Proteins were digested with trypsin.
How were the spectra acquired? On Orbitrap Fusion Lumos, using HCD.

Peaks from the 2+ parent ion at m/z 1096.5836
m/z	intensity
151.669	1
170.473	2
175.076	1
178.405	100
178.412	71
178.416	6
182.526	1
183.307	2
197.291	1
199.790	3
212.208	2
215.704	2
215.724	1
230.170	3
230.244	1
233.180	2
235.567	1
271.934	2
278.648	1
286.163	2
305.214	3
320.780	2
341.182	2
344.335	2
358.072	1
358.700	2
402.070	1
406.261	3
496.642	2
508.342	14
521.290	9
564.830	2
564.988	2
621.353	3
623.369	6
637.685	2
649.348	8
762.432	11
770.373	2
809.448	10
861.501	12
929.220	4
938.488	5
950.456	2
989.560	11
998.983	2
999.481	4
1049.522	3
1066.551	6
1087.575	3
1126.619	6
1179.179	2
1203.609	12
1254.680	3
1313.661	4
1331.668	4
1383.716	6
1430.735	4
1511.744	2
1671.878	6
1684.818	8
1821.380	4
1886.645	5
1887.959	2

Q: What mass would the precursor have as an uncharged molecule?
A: It comes to 2191.153 Da, via (m/z − 1.00728) × 2.

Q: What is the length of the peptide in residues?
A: Residues: 14.

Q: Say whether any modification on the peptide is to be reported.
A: Yes. Modification entry: a TMTpro tag on the N-terminus and a TMTpro tag on K14.

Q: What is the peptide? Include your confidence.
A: [TMTpro]-TDGALVQHQEWDGK[TMTpro], probability 0.99

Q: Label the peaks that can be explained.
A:
| m/z | ion |
|---|---|
| 508.342 | y2 |
| 623.369 | y3 |
| 809.448 | y4 |
| 938.488 | y5 |
| 1066.551 | y6 |
| 1203.609 | y7 |
| 1331.668 | y8 |
| 1430.735 | y9 |
| 1671.878 | y12 |
| 406.261 | b1 |
| 521.290 | b2 |
| 649.348 | b4 |
| 762.432 | b5 |
| 861.501 | b6 |
| 989.560 | b7 |
| 1126.619 | b8 |
| 1254.680 | b9 |
| 1383.716 | b10 |
| 1684.818 | b12 |
| 1049.522 | y6-NH3 |
| 1313.661 | y8-H2O |
| 621.353 | a4 |
| 1087.575 | parent-H2O 2+ |
| 305.214 | cleaved tag |

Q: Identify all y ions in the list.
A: y2, y3, y4, y5, y6, y7, y8, y9 and y12.

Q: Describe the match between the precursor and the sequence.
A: Calculated m/z: 1096.5832; error: +0.4 ppm.

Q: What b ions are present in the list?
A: b1, b2, b4, b5, b6, b7, b8, b9, b10 and b12.

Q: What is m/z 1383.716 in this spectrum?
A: m/z 1383.716: b10, the first 10 residues (TDGALVQHQE), charge 1+.